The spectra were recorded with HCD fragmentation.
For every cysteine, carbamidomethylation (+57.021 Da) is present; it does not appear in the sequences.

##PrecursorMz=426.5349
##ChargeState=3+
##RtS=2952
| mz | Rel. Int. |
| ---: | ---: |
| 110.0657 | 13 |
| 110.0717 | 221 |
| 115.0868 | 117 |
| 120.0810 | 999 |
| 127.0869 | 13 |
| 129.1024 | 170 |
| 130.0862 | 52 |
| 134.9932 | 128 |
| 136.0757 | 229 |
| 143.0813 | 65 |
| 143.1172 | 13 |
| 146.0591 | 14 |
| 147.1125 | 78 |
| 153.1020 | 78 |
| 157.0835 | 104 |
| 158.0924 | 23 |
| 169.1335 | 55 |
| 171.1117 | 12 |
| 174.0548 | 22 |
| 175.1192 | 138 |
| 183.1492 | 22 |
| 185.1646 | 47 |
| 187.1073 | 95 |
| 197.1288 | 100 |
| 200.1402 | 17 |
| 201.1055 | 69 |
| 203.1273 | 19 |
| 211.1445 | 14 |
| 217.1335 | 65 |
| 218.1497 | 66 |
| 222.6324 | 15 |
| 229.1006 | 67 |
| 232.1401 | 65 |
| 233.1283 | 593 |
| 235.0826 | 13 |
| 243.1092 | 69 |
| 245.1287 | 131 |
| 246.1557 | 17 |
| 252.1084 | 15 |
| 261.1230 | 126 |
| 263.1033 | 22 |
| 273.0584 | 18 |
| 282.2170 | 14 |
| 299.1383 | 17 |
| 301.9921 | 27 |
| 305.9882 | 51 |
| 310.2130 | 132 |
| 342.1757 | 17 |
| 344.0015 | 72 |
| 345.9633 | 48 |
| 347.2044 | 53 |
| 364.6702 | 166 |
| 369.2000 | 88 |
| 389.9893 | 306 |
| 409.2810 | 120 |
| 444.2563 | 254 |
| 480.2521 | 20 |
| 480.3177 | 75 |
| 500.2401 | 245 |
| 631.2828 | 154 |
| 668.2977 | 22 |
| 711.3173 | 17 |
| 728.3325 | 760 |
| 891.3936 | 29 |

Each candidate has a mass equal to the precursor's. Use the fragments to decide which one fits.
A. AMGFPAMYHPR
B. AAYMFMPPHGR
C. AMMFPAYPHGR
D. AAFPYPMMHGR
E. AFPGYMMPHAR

D (AAFPYPMMHGR).

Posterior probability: 99%
Fragment annotation:
175.1192  y1
232.1401  y2
369.2000  y3
500.2401  y4
631.2828  y5
728.3325  y6
364.6702  y6 2+
891.3936  y7
143.0813  b2
158.0924  y1-NH3
115.0868  a2
201.1055  internal PM-CO
217.1335  internal FP-CO
229.1006  internal PM
233.1283  internal PY-CO
245.1287  internal FP
261.1230  internal PY
110.0717  imm H
120.0810  imm F
136.0757  imm Y